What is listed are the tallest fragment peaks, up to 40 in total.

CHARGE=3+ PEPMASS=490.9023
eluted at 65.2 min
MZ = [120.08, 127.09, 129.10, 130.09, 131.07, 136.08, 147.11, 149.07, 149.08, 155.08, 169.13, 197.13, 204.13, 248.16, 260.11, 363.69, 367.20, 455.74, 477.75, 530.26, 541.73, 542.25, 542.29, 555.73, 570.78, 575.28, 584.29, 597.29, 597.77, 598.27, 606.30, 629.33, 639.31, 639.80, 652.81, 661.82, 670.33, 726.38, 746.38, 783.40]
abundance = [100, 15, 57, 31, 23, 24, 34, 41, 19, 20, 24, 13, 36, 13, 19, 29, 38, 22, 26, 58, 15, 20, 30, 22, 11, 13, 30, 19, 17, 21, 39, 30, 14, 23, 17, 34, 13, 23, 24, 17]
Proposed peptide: MQAADAQTALAITK with a calcium ion in place of two protons (+37.947 Da) (unlocalised) - low, 40%
Observed mass: 1469.685 Da
Peak annotations: 147.11 y1+, 248.16 y2+, 570.78 y11++, 606.30 y12++, 670.33 y13++, 260.11 b2+, 129.10 y1-H2O+, 130.09 y1-NH3+, 597.29 y12-H2O++, 661.82 y13-NH3++

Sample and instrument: Organism(s): Marchantia polymorpha. Cleaved with trypsin. The instrument in this experiment was Orbitrap Exploris 480; ions were fragmented by HCD.